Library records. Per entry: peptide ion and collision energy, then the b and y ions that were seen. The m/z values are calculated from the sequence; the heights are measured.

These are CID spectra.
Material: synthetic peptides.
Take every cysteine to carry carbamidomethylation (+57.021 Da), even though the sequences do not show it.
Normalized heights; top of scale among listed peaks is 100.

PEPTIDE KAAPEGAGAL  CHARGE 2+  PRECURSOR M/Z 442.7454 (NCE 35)
productMz: 132.102; height: 18; ann: y1+
productMz: 260.160; height: 18; ann: y3+
productMz: 271.176; height: 55; ann: b3+
productMz: 368.229; height: 9; ann: b4+
productMz: 377.198; height: 100; ann: b9++
productMz: 497.272; height: 9; ann: b5+
productMz: 614.314; height: 64; ann: y7+
productMz: 625.330; height: 27; ann: b7+
productMz: 682.352; height: 18; ann: b8+
productMz: 685.352; height: 9; ann: y8+
productMz: 753.389; height: 91; ann: b9+

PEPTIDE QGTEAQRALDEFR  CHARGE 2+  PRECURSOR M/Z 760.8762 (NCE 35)
productMz: 322.187; height: 52; ann: y2+
productMz: 451.230; height: 85; ann: y3+
productMz: 553.291; height: 15; ann: y9++
productMz: 566.257; height: 7; ann: y4+
productMz: 668.336; height: 4; ann: y11++
productMz: 679.341; height: 4; ann: y5+
productMz: 696.847; height: 4; ann: y12++
productMz: 750.378; height: 7; ann: y6+
productMz: 955.496; height: 4; ann: b9+
productMz: 1070.522; height: 100; ann: b10+
productMz: 1105.575; height: 4; ann: y9+
productMz: 1199.565; height: 30; ann: b11+
productMz: 1346.634; height: 4; ann: b12+

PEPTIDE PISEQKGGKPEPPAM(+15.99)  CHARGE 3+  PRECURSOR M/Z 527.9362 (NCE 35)
productMz: 166.053; height: 12; ann: y1+
productMz: 211.144; height: 12; ann: b2+
productMz: 237.090; height: 4; ann: y2+
productMz: 298.176; height: 3; ann: b3+
productMz: 334.143; height: 5; ann: y3+
productMz: 342.190; height: 2; ann: b6++
productMz: 399.211; height: 3; ann: b8++
productMz: 421.707; height: 2; ann: y8++
productMz: 427.219; height: 9; ann: b4+
productMz: 431.196; height: 26; ann: y4+
productMz: 450.218; height: 7; ann: y9++
productMz: 463.259; height: 17; ann: b9++
productMz: 511.785; height: 19; ann: b10++
productMz: 514.266; height: 12; ann: y10++
productMz: 555.277; height: 9; ann: b5+
productMz: 560.238; height: 5; ann: y5+
productMz: 576.306; height: 37; ann: b11++
productMz: 578.295; height: 20; ann: y11++
productMz: 624.833; height: 16; ann: b12++
productMz: 642.816; height: 5; ann: y12++
productMz: 657.291; height: 5; ann: y6+
productMz: 673.359; height: 23; ann: b13++
productMz: 683.372; height: 6; ann: b6+
productMz: 686.332; height: 100; ann: y13++
productMz: 708.878; height: 86; ann: b14++
productMz: 740.394; height: 3; ann: b7+
productMz: 742.874; height: 14; ann: y14++
productMz: 797.415; height: 3; ann: b8+
productMz: 842.408; height: 1; ann: y8+
productMz: 899.429; height: 7; ann: y9+

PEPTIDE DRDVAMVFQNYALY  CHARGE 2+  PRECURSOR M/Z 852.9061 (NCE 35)
productMz: 295.165; height: 7; ann: y2+
productMz: 366.202; height: 3; ann: y3+
productMz: 387.162; height: 2; ann: b3+
productMz: 486.231; height: 4; ann: b4+
productMz: 529.266; height: 4; ann: y4+
productMz: 557.268; height: 9; ann: b5+
productMz: 643.309; height: 4; ann: y5+
productMz: 670.309; height: 8; ann: b11++
productMz: 688.308; height: 30; ann: b6+
productMz: 705.827; height: 16; ann: b12++
productMz: 762.369; height: 100; ann: b13++
productMz: 771.367; height: 17; ann: y6+
productMz: 787.377; height: 61; ann: b7+
productMz: 795.393; height: 2; ann: y13++
productMz: 918.436; height: 34; ann: y7+
productMz: 934.445; height: 17; ann: b8+
productMz: 1017.504; height: 10; ann: y8+
productMz: 1062.504; height: 12; ann: b9+
productMz: 1148.544; height: 6; ann: y9+
productMz: 1176.547; height: 6; ann: b10+
productMz: 1219.582; height: 4; ann: y10+
productMz: 1339.610; height: 10; ann: b11+
productMz: 1410.647; height: 22; ann: b12+

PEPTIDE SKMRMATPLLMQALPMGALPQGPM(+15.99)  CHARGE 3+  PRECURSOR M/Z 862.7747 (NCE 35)
productMz: 263.106; height: 4; ann: y2+
productMz: 320.127; height: 7; ann: y3+
productMz: 508.773; height: 5; ann: b9++
productMz: 545.239; height: 36; ann: y5+
productMz: 565.315; height: 15; ann: b10++
productMz: 630.835; height: 12; ann: b11++
productMz: 658.323; height: 5; ann: y6+
productMz: 694.864; height: 13; ann: b12++
productMz: 705.353; height: 3; ann: b6+
productMz: 729.360; height: 2; ann: y7+
productMz: 730.383; height: 26; ann: b13++
productMz: 786.925; height: 88; ann: b14++
productMz: 806.401; height: 14; ann: b7+
productMz: 835.451; height: 9; ann: b15++
productMz: 900.971; height: 6; ann: b16++
productMz: 917.422; height: 1; ann: y9+
productMz: 929.482; height: 3; ann: b17++
productMz: 965.001; height: 12; ann: b18++
productMz: 1014.475; height: 49; ann: y10+
productMz: 1016.538; height: 12; ann: b9+
productMz: 1021.543; height: 100; ann: b19++
productMz: 1070.069; height: 3; ann: b20++
productMz: 1127.559; height: 8; ann: y11+
productMz: 1129.622; height: 4; ann: b10+
productMz: 1134.098; height: 46; ann: b21++
productMz: 1162.609; height: 36; ann: b22++
productMz: 1198.596; height: 4; ann: y12+
productMz: 1211.135; height: 1; ann: b23++
productMz: 1326.654; height: 7; ann: y13+
productMz: 1457.695; height: 5; ann: y14+
productMz: 1459.758; height: 2; ann: b13+
productMz: 1572.842; height: 2; ann: b14+

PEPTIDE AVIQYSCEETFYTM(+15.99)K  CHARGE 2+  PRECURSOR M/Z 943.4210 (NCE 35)
productMz: 284.197; height: 2; ann: b3+
productMz: 294.148; height: 4; ann: y2+
productMz: 395.196; height: 37; ann: y3+
productMz: 412.255; height: 8; ann: b4+
productMz: 532.734; height: 3; ann: y8++
productMz: 558.259; height: 57; ann: y4+
productMz: 575.319; height: 20; ann: b5+
productMz: 656.265; height: 1; ann: y10++
productMz: 662.351; height: 8; ann: b6+
productMz: 705.328; height: 32; ann: y5+
productMz: 801.826; height: 43; ann: y12++
productMz: 806.375; height: 35; ann: y6+
productMz: 822.381; height: 6; ann: b7+
productMz: 858.368; height: 70; ann: y13++
productMz: 907.902; height: 3; ann: y14++
productMz: 935.418; height: 15; ann: y7+
productMz: 951.424; height: 2; ann: b8+
productMz: 1064.460; height: 19; ann: y8+
productMz: 1080.467; height: 19; ann: b9+
productMz: 1181.514; height: 21; ann: b10+
productMz: 1224.491; height: 33; ann: y9+
productMz: 1311.523; height: 100; ann: y10+
productMz: 1328.583; height: 28; ann: b11+
productMz: 1474.587; height: 63; ann: y11+
productMz: 1491.646; height: 30; ann: b12+
productMz: 1592.694; height: 5; ann: b13+
productMz: 1602.645; height: 11; ann: y12+
productMz: 1715.729; height: 2; ann: y13+
productMz: 1739.729; height: 4; ann: b14+

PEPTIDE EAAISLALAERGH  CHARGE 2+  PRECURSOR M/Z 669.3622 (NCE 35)
productMz: 201.087; height: 3; ann: b2+
productMz: 213.098; height: 5; ann: y2+
productMz: 272.124; height: 11; ann: b3+
productMz: 341.685; height: 1; ann: y6++
productMz: 369.199; height: 17; ann: y3+
productMz: 377.204; height: 1; ann: y7++
productMz: 385.208; height: 6; ann: b4+
productMz: 433.746; height: 2; ann: y8++
productMz: 472.240; height: 8; ann: b5+
productMz: 477.262; height: 11; ann: y9++
productMz: 498.242; height: 38; ann: y4+
productMz: 533.804; height: 16; ann: y10++
productMz: 563.317; height: 3; ann: b11++
productMz: 569.279; height: 100; ann: y5+
productMz: 585.324; height: 10; ann: b6+
productMz: 591.828; height: 5; ann: b12++
productMz: 604.841; height: 13; ann: y12++
productMz: 656.361; height: 12; ann: b7+
productMz: 682.363; height: 65; ann: y6+
productMz: 753.400; height: 80; ann: y7+
productMz: 769.445; height: 8; ann: b8+
productMz: 840.483; height: 6; ann: b9+
productMz: 866.484; height: 32; ann: y8+
productMz: 953.516; height: 86; ann: y9+
productMz: 969.525; height: 4; ann: b10+
productMz: 1066.600; height: 7; ann: y10+
productMz: 1125.626; height: 20; ann: b11+
productMz: 1137.637; height: 3; ann: y11+
productMz: 1182.648; height: 26; ann: b12+

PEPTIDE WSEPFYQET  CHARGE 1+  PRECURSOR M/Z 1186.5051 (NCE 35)
productMz: 377.167; height: 1; ann: y3+
productMz: 540.230; height: 3; ann: y4+
productMz: 647.282; height: 10; ann: b5+
productMz: 784.351; height: 100; ann: y6+
productMz: 810.346; height: 16; ann: b6+
productMz: 913.394; height: 14; ann: y7+
productMz: 938.404; height: 28; ann: b7+
productMz: 1067.447; height: 39; ann: b8+

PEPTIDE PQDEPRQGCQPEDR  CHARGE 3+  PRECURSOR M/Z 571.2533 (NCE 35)
productMz: 175.119; height: 5; ann: y1+
productMz: 226.119; height: 11; ann: b2+
productMz: 290.146; height: 7; ann: y2+
productMz: 341.146; height: 7; ann: b3+
productMz: 426.204; height: 1; ann: b7++
productMz: 470.188; height: 20; ann: b4+
productMz: 516.241; height: 11; ann: y4+
productMz: 534.730; height: 5; ann: b9++
productMz: 598.759; height: 6; ann: b10++
productMz: 621.786; height: 89; ann: y10++
productMz: 644.300; height: 2; ann: y5+
productMz: 686.307; height: 23; ann: y11++
productMz: 711.807; height: 8; ann: b12++
productMz: 743.821; height: 100; ann: y12++
productMz: 769.320; height: 20; ann: b13++
productMz: 807.850; height: 30; ann: y13++
productMz: 861.352; height: 1; ann: y7+
productMz: 989.411; height: 1; ann: y8+
productMz: 1068.453; height: 3; ann: b9+

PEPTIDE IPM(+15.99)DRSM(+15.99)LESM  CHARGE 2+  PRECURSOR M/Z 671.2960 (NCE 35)
productMz: 237.090; height: 9; ann: y2+
productMz: 366.133; height: 3; ann: y3+
productMz: 432.191; height: 5; ann: b7++
productMz: 473.206; height: 3; ann: b4+
productMz: 479.217; height: 3; ann: y4+
productMz: 488.733; height: 3; ann: b8++
productMz: 553.254; height: 40; ann: b9++
productMz: 596.770; height: 29; ann: b10++
productMz: 614.754; height: 100; ann: y10++
productMz: 626.252; height: 3; ann: y5+
productMz: 629.308; height: 6; ann: b5+
productMz: 863.375; height: 11; ann: b7+
productMz: 869.386; height: 6; ann: y7+
productMz: 976.459; height: 11; ann: b8+
productMz: 984.412; height: 3; ann: y8+
productMz: 1105.502; height: 18; ann: b9+
productMz: 1131.448; height: 6; ann: y9+
productMz: 1228.501; height: 2; ann: y10+

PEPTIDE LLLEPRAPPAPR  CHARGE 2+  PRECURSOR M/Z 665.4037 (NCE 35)
productMz: 227.175; height: 5; ann: b2+
productMz: 272.172; height: 2; ann: y2+
productMz: 340.259; height: 3; ann: b3+
productMz: 343.209; height: 1; ann: y3+
productMz: 382.730; height: 1; ann: y7++
productMz: 431.256; height: 100; ann: y8++
productMz: 440.262; height: 3; ann: y4+
productMz: 469.302; height: 2; ann: b4+
productMz: 537.314; height: 20; ann: y5+
productMz: 552.320; height: 5; ann: y10++
productMz: 566.355; height: 2; ann: b5+
productMz: 608.352; height: 17; ann: y6+
productMz: 722.456; height: 7; ann: b6+
productMz: 793.493; height: 7; ann: b7+
productMz: 861.505; height: 2; ann: y8+
productMz: 987.599; height: 1; ann: b9+
productMz: 1058.636; height: 15; ann: b10+
productMz: 1103.632; height: 5; ann: y10+
productMz: 1155.688; height: 5; ann: b11+

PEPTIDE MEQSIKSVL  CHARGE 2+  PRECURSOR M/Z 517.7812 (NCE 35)
productMz: 231.170; height: 5; ann: y2+
productMz: 261.090; height: 40; ann: b2+
productMz: 318.202; height: 5; ann: y3+
productMz: 359.184; height: 2; ann: b6++
productMz: 387.740; height: 19; ann: y7++
productMz: 389.149; height: 22; ann: b3+
productMz: 402.700; height: 7; ann: b7++
productMz: 446.297; height: 51; ann: y4+
productMz: 452.261; height: 51; ann: y8++
productMz: 476.181; height: 9; ann: b4+
productMz: 559.381; height: 17; ann: y5+
productMz: 589.265; height: 33; ann: b5+
productMz: 646.413; height: 50; ann: y6+
productMz: 717.360; height: 8; ann: b6+
productMz: 774.472; height: 70; ann: y7+
productMz: 804.392; height: 23; ann: b7+
productMz: 903.515; height: 100; ann: y8+

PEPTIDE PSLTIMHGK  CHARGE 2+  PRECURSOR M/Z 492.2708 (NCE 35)
productMz: 147.113; height: 5; ann: y1+
productMz: 185.092; height: 26; ann: b2+
productMz: 204.134; height: 13; ann: y2+
productMz: 298.176; height: 13; ann: b3+
productMz: 341.193; height: 21; ann: y3+
productMz: 390.707; height: 5; ann: b7++
productMz: 399.224; height: 24; ann: b4+
productMz: 400.228; height: 16; ann: y7++
productMz: 419.218; height: 5; ann: b8++
productMz: 443.744; height: 29; ann: y8++
productMz: 472.234; height: 50; ann: y4+
productMz: 512.308; height: 11; ann: b5+
productMz: 585.318; height: 47; ann: y5+
productMz: 643.348; height: 13; ann: b6+
productMz: 686.365; height: 100; ann: y6+
productMz: 780.407; height: 18; ann: b7+
productMz: 799.449; height: 97; ann: y7+
productMz: 837.429; height: 18; ann: b8+
productMz: 886.482; height: 50; ann: y8+

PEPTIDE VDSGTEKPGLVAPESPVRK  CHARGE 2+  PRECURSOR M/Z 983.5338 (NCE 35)
productMz: 499.335; height: 2; ann: y4+
productMz: 586.367; height: 10; ann: y5+
productMz: 589.246; height: 4; ann: b6+
productMz: 625.367; height: 3; ann: y12++
productMz: 689.414; height: 11; ann: y13++
productMz: 717.341; height: 4; ann: b7+
productMz: 753.936; height: 1; ann: y14++
productMz: 804.459; height: 2; ann: y15++
productMz: 812.462; height: 32; ann: y7+
productMz: 814.394; height: 3; ann: b8+
productMz: 832.970; height: 1; ann: y16++
productMz: 871.416; height: 1; ann: b9+
productMz: 876.486; height: 100; ann: y17++
productMz: 883.500; height: 20; ann: y8+
productMz: 910.481; height: 10; ann: b18++
productMz: 934.000; height: 3; ann: y18++
productMz: 1083.568; height: 6; ann: b11+
productMz: 1095.652; height: 2; ann: y10+
productMz: 1152.674; height: 4; ann: y11+
productMz: 1154.605; height: 9; ann: b12+
productMz: 1249.726; height: 76; ann: y12+
productMz: 1251.658; height: 15; ann: b13+
productMz: 1377.821; height: 5; ann: y13+
productMz: 1380.701; height: 5; ann: b14+
productMz: 1467.733; height: 1; ann: b15+